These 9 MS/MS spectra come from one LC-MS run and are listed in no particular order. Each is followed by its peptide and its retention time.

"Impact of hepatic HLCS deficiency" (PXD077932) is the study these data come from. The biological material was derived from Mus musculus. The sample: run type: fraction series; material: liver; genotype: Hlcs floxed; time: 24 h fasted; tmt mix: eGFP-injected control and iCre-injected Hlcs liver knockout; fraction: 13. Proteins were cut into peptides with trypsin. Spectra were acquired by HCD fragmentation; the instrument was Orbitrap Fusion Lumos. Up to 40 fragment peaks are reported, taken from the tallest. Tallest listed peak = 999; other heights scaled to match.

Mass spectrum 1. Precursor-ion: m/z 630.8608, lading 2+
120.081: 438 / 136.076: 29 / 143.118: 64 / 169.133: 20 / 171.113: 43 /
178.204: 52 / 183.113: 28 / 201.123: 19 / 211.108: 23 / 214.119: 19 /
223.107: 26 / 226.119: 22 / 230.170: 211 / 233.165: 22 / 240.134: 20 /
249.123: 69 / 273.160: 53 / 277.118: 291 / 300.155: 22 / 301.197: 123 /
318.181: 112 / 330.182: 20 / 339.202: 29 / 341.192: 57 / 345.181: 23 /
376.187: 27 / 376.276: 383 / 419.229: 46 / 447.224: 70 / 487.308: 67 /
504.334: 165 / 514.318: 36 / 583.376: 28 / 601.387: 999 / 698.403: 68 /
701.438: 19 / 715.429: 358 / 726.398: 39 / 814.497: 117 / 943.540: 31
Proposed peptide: GLFEVNPQK(tmt) (confident)
Interpreted peaks: 120.08 is imm. F, 143.12 is a2, 171.11 is b2, 214.12 is internal VN, 226.12 is internal PQ, 230.17 is intact tag, 249.12 is internal FE-CO, 277.12 is internal FE, 318.18 is b3, 376.19 is internal FEV, 376.28 is y1, 419.23 is a4, 447.22 is b4, 487.31 is y2-NH3, 504.33 is y2, 583.38 is y3-H2O, 601.39 is y3, 698.40 is y4-NH3, 715.43 is y4, 814.50 is y5, 943.54 is y6
tR = 53.0 min

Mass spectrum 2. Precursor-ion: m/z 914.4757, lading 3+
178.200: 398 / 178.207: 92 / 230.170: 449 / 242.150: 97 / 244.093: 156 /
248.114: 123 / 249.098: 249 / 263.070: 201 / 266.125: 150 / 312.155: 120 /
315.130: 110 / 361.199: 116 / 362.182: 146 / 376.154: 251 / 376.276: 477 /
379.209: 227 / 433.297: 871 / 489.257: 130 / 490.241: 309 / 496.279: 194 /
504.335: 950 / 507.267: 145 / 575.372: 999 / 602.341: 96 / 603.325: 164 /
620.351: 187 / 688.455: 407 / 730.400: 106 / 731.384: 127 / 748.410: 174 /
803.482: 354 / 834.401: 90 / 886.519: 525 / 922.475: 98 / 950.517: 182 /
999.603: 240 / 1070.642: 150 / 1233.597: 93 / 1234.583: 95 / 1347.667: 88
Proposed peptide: QHLQIQSSQSNLNEAIM(ox)DLAAGK(tmt) (confident)
Interpreted peaks: 230.17 is intact tag, 242.15 is internal LQ, 244.09 is internal NE, 248.11 is b2-H2O, 249.10 is b2-NH3, 263.07 is internal M(ox)D, 266.13 is b2, 315.13 is internal NEA, 361.20 is b3-H2O, 362.18 is b3-NH3, 376.15 is internal IM(ox)D, 376.28 is y1, 379.21 is b3, 433.30 is y2, 489.26 is b4-H2O, 490.24 is b4-NH3, 504.34 is y3, 507.27 is b4, 575.37 is y4, 602.34 is b5-H2O, 603.33 is b5-NH3, 620.35 is b5, 688.46 is y5, 730.40 is b6-H2O, 731.38 is b6-NH3, 748.41 is b6, 803.48 is y6, 886.52 is y7-CH4SO, 922.48 is b8, 950.52 is y7, 999.60 is y8-CH4SO, 1070.64 is y9-CH4SO, 1233.60 is b11-H2O, 1234.58 is b11-NH3, 1347.67 is b12-NH3
tR = 63.8 min

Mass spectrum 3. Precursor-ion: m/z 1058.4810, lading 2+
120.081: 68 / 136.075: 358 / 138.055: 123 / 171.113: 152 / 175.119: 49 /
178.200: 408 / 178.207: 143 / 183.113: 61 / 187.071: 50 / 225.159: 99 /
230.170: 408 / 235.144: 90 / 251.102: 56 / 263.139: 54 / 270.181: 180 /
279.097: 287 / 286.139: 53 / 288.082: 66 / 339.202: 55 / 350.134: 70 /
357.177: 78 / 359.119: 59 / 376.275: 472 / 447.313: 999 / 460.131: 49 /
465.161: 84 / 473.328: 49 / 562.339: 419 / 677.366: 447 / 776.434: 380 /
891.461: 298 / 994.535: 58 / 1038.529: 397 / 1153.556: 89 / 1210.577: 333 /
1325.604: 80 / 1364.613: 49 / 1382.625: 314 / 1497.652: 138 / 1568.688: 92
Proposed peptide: LGVYDADGDGDFDVDDAK(tmt) (confident)
Interpreted peaks: 120.08 is imm. F, 136.08 is imm. Y, 171.11 is b2, 187.07 is internal DA, 230.17 is intact tag, 235.14 is internal VY-CO, 251.10 is internal YD-CO, 263.14 is internal VY, 270.18 is b3, 279.10 is internal YD, 288.08 is internal DGD, 350.13 is internal YDA, 359.12 is internal DADG, 376.28 is y1, 447.31 is y2, 465.16 is internal YDAD, 562.34 is y3, 677.37 is y4, 776.43 is y5, 891.46 is y6, 1038.53 is y7, 1153.56 is y8, 1210.58 is y9, 1325.60 is y10, 1364.61 is y11-H2O, 1382.63 is y11, 1497.65 is y12, 1568.69 is y13
tR = 59.3 min

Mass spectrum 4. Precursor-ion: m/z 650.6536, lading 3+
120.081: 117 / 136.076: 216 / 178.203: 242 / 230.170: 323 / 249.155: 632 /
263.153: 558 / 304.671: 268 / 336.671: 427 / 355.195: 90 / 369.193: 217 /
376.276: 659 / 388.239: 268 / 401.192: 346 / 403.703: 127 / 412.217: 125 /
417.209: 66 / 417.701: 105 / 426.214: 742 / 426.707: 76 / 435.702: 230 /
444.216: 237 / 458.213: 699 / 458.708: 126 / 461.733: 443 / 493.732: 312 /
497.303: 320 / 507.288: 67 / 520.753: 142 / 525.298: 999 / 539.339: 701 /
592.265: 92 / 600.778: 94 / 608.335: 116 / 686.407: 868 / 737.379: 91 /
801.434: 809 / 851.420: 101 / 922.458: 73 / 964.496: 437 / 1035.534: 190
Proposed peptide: (tmt)-GTHM(ox)ENAYDFYK(tmt) (confident)
Interpreted peaks: 120.08 is imm. F, 136.08 is imm. Y, 230.17 is intact tag, 263.15 is b3^2, 336.67 is b4^2, 376.28 is y1, 388.24 is b2, 401.19 is b5^2, 458.21 is b6^2, 493.73 is b7^2, 497.30 is a3, 507.29 is b3-H2O, 525.30 is b3, 539.34 is y2, 608.34 is b4-CH4SO, 686.41 is y3, 737.38 is b5-CH4SO, 801.43 is y4, 851.42 is b6-CH4SO, 922.46 is b7-CH4SO, 964.50 is y5, 1035.53 is y6
tR = 45.3 min

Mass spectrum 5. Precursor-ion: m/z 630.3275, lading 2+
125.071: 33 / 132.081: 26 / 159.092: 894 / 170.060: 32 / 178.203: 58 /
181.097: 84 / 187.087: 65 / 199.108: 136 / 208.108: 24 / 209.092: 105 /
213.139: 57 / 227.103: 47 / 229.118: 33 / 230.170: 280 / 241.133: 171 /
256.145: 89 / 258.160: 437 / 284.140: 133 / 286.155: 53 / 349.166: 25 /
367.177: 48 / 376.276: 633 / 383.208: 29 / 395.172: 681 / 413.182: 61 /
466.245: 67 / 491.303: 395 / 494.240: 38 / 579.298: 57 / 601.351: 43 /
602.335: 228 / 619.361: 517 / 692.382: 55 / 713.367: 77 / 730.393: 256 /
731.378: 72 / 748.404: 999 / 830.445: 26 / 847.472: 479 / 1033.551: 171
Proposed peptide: EPWVEQDK(tmt) (confident)
Interpreted peaks: 159.09 is imm. W, 199.11 is a2, 209.09 is b2-H2O, 227.10 is b2, 229.12 is internal VE, 230.17 is intact tag, 256.15 is internal PW-CO, 258.16 is internal WV-CO, 284.14 is internal PW, 286.16 is internal WV, 376.28 is y1, 383.21 is internal PWV, 395.17 is b3-H2O, 413.18 is b3, 491.30 is y2, 494.24 is b4-H2O, 601.35 is y3-H2O, 602.34 is y3-NH3, 619.36 is y3, 730.39 is y4-H2O, 731.38 is y4-NH3, 748.40 is y4, 830.45 is y5-NH3, 847.47 is y5, 1033.55 is y6
tR = 39.7 min

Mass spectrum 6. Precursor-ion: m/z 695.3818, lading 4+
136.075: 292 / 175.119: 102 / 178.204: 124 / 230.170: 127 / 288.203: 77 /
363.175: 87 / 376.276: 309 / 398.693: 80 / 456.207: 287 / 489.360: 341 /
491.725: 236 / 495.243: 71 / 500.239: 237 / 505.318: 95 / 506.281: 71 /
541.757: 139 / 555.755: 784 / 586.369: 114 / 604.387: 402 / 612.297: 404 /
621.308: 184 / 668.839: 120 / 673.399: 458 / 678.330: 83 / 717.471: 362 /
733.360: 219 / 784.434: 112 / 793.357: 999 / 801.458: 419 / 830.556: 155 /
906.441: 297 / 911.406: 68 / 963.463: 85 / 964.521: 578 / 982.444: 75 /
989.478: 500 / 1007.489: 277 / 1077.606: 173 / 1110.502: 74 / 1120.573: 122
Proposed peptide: (tmt)-N(deam)GGHEADAQILELNQQLLDLK(tmt) (probable)
Interpreted peaks: 230.17 is intact tag, 363.18 is b5^2, 376.28 is y1, 398.69 is b6^2, 456.21 is b7^2, 489.36 is y2, 491.73 is b8^2, 555.76 is b9^2, 604.39 is y3, 612.30 is b10^2, 668.84 is b11^2, 717.47 is y4, 733.36 is b12^2, 830.56 is y5, 911.41 is b7, 982.44 is b8, 1110.50 is b9
tR = 71.6 min

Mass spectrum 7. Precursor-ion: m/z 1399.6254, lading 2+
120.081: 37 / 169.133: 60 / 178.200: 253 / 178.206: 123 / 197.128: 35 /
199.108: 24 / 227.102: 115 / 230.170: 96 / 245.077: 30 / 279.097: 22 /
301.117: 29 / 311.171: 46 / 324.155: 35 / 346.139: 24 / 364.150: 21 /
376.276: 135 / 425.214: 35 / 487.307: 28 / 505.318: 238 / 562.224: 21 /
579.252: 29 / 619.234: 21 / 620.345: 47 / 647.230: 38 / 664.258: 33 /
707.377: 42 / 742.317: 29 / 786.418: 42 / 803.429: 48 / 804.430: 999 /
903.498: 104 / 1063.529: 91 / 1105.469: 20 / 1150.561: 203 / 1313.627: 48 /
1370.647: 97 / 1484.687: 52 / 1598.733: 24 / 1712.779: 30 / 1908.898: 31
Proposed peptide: FTDEGNPEPVNNNGYSC(cam)VPSDEK(tmt) (confident)
Interpreted peaks: 120.08 is imm. F, 169.13 is internal PV-CO, 197.13 is internal PV, 199.11 is internal PE-CO, 227.10 is internal PE, 230.17 is intact tag, 245.08 is internal DE, 301.12 is internal EGN, 311.17 is internal PVN, 324.16 is internal PEP, 346.14 is b3-H2O, 364.15 is b3, 376.28 is y1, 425.21 is internal PVNN, 487.31 is y2-H2O, 505.32 is y2, 620.35 is y3, 647.23 is b6-NH3, 664.26 is b6, 707.38 is y4, 786.42 is y5-H2O, 804.43 is y5, 903.50 is y6, 1063.53 is y7, 1150.56 is y8, 1313.63 is y9, 1370.65 is y10, 1484.69 is y11, 1598.73 is y12, 1712.78 is y13, 1908.90 is y15
tR = 44.9 min

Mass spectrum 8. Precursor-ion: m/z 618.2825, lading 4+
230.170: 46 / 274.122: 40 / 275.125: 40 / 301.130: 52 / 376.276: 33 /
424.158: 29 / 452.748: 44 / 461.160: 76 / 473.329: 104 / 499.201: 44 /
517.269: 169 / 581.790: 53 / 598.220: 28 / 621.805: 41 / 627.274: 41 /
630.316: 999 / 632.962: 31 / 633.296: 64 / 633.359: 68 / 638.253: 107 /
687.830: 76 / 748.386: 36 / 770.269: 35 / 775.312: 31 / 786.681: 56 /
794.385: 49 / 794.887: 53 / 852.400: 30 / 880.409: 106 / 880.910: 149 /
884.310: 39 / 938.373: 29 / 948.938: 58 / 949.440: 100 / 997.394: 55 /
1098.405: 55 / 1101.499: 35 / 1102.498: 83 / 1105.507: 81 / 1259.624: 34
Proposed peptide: IC(cam)YHHGDNVDPEERDC(cam)PK(tmt) (confident)
Interpreted peaks: 230.17 is intact tag, 274.12 is b2, 275.13 is internal HH, 301.13 is internal YH, 376.28 is y1, 424.16 is internal HGDN, 452.75 is y5^2, 461.16 is internal C(cam)YH, 473.33 is y2, 499.20 is b8^2, 517.27 is y6^2, 581.79 is y7^2, 598.22 is internal C(cam)YHH, 621.81 is y8-NH3^2, 627.27 is internal PEERD, 630.32 is y8^2, 632.96 is y14^3, 633.30 is y14^3+i, 633.36 is y3, 687.83 is y9^2, 748.39 is y4, 794.39 is y11^2, 794.89 is y11^2+i, 880.41 is y13^2, 880.91 is y13^2+i, 948.94 is y14^2, 949.44 is y14^2+i, 997.39 is b8, 1259.62 is y8
tR = 24.2 min

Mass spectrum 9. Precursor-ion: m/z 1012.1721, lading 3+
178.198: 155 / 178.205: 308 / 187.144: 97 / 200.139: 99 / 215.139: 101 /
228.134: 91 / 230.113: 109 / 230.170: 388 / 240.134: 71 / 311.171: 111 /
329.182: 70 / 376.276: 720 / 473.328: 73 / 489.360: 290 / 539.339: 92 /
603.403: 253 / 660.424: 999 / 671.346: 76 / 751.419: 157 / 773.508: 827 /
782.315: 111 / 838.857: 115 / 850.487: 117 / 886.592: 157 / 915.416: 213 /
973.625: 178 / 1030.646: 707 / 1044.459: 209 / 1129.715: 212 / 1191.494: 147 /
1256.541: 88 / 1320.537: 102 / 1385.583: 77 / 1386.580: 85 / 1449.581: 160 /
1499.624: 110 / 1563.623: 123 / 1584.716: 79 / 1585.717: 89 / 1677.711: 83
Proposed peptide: ITNDAREDEM(ox)EENLTQVGSILGNLK(tmt) (probable)
Interpreted peaks: 187.14 is a2, 200.14 is internal NL-CO, 215.14 is b2, 228.13 is internal NL, 230.11 is internal TQ, 230.17 is intact tag, 311.17 is b3-H2O, 329.18 is b3, 376.28 is y1, 489.36 is y2, 603.40 is y3, 660.42 is y4, 671.35 is b6, 773.51 is y5, 782.32 is b13^2, 838.86 is b14^2, 886.59 is y6, 915.42 is b8, 973.63 is y7, 1030.65 is y8, 1044.46 is b9, 1129.72 is y9, 1191.49 is b10, 1256.54 is b11-CH4SO, 1320.54 is b11, 1385.58 is b12-CH4SO, 1386.58 is b12-CH4SO+i, 1449.58 is b12, 1499.62 is b13-CH4SO, 1563.62 is b13
tR = 66.9 min